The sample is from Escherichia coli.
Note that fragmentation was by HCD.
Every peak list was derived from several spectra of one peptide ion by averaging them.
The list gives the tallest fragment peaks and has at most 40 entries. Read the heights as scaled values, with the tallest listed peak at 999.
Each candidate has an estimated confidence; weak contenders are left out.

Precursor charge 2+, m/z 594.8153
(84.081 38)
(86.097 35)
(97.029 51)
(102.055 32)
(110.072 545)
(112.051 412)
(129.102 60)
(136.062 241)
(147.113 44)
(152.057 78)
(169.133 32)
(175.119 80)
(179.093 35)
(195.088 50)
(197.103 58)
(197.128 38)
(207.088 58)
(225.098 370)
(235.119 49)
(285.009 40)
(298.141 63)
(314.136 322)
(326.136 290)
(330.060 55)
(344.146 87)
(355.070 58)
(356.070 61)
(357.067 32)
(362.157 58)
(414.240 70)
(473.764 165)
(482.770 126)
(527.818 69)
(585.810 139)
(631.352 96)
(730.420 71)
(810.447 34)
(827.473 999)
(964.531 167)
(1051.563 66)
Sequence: HSHPVTVQQR, near certain, 99%
Modified residues: none; Calculated monoisotopic mass: 1187.6160 Da; Bonds covered: 6 of 9; Protein's organism: Escherichia coli; Order not shown by the fragments: T6-Q9
Annotation: 110.072 -> H immonium | 169.133 -> int(PV-CO) | 175.119 -> y1 | 197.103 -> a2 | 197.128 -> int(PV) | 207.088 -> b2-H2O | 225.098 -> b2 | 235.119 -> int(HP) | 344.146 -> b3-H2O | 362.157 -> b3 | 414.240 -> y7++ | 473.764 -> y8-H2O++ | 482.770 -> y8++ | 585.810 -> parent-H2O++ | 631.352 -> y5 | 730.420 -> y6 | 810.447 -> y7-NH3 | 827.473 -> y7 | 964.531 -> y8 | 1051.563 -> y9